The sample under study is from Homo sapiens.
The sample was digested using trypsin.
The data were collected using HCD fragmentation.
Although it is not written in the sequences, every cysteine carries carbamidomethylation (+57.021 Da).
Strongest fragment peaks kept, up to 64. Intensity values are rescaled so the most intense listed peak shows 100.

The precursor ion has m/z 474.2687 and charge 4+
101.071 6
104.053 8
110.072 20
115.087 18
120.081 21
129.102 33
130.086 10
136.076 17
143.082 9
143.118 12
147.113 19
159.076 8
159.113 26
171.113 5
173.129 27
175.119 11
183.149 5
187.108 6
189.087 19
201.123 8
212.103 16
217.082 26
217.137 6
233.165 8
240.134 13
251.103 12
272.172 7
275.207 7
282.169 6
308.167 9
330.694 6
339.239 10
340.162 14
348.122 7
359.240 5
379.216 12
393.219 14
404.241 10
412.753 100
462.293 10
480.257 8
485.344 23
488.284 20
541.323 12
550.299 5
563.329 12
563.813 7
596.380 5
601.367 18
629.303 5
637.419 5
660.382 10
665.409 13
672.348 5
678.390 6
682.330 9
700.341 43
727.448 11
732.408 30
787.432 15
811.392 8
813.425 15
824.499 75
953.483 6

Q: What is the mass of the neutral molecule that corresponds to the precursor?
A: By the relation M = (m/z − 1.00728) × 4, M is 1893.046 Da.

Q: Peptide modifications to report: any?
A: No.

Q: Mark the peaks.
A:
y7^2+: 412.753
y7: 824.499
b7: 700.341
y1-H2O: 129.102
int SV-CO: 159.113
y4: 485.344
imm H: 110.072
y1: 147.113
a2: 115.087
imm Y: 136.076
int PN: 212.103
b8: 813.425
int PNQ: 340.162
y10^2+: 541.323
int AV-CO: 143.118
y6: 727.448
y7-NH3^2+: 404.241
int PLK: 339.239
y1-NH3: 130.086
b7-H2O: 682.330
b2: 143.082
b5: 480.257
int AS: 159.076
y2: 275.207
int PNQPLK: 678.390
imm Q: 101.071
int SV: 187.108
b10-H2O: 953.483
a7: 672.348
int AV: 171.113
y5-NH3: 596.380
int PNQPL: 550.299

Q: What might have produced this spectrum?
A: AAVHTYGIASVPNQPLKK (almost certain)

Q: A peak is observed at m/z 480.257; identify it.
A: m/z 480.257 corresponds to b5, i.e. the first 5 residues (AAVHT), charge 1+.